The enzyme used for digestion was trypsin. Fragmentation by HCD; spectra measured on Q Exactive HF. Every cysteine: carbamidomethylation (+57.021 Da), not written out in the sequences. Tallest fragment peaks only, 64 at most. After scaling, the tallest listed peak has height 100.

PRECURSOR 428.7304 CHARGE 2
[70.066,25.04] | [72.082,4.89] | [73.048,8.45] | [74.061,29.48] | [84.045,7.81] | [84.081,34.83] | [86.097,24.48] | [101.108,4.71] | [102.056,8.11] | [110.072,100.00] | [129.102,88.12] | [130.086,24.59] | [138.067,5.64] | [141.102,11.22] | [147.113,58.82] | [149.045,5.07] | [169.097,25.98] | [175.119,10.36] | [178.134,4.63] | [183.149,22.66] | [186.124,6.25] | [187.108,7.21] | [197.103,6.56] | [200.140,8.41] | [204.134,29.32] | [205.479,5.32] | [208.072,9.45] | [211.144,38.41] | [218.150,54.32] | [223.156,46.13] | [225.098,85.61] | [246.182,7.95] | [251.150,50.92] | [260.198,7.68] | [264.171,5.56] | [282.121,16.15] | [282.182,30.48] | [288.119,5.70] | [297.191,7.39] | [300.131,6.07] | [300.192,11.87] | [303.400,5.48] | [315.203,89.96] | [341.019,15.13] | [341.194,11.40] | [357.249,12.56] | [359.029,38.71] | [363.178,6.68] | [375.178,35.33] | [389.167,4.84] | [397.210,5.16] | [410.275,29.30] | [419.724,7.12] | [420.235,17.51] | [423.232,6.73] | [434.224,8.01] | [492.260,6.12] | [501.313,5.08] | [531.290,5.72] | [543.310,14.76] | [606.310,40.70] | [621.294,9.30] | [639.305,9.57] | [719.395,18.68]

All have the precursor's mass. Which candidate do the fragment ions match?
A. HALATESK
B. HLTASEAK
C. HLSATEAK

Option B: HLTASEAK. Matches (b and y ions) = 2 for A, 8 for B and 6 for C.

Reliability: 0.99
Labelled peaks: Imm-T at 74.061, Imm-E-H2O at 84.045, Imm-K-NH3 at 84.081, Imm-L/I at 86.097, Imm-K at 101.108, Imm-E at 102.056, Imm-H at 110.072, y1-H2O at 129.102, y1-NH3 at 130.086, y1 at 147.113, y2-H2O at 200.140, y2 at 218.150, a2 at 223.156, b2 at 251.150, internal ASE at 288.119, internal TASE at 389.167, prec-H2O++ at 419.724, b4 at 423.232, y4 at 434.224, b5-H2O at 492.260, y6 at 606.310, b6-H2O at 621.294, b6 at 639.305, y7 at 719.395